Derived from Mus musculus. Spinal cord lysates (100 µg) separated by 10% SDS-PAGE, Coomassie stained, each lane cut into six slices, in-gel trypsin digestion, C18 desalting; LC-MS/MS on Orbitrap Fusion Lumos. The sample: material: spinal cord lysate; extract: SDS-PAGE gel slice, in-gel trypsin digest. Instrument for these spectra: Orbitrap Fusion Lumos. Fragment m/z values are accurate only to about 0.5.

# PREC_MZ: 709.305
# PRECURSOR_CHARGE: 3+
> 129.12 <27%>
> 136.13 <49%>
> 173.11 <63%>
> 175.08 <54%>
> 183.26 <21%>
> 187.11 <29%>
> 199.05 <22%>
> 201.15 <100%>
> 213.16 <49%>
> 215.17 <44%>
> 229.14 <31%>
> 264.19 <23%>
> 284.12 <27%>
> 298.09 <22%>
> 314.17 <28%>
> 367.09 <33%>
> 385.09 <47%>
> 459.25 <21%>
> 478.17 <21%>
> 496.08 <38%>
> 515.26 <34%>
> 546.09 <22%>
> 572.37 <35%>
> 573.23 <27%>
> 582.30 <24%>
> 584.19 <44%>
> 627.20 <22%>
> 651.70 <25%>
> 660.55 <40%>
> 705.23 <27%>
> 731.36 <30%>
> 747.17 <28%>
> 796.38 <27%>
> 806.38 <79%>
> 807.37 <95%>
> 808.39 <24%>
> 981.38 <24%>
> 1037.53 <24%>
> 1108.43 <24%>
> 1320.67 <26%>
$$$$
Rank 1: unknown
Precursor neutral mass: 2124.893 Da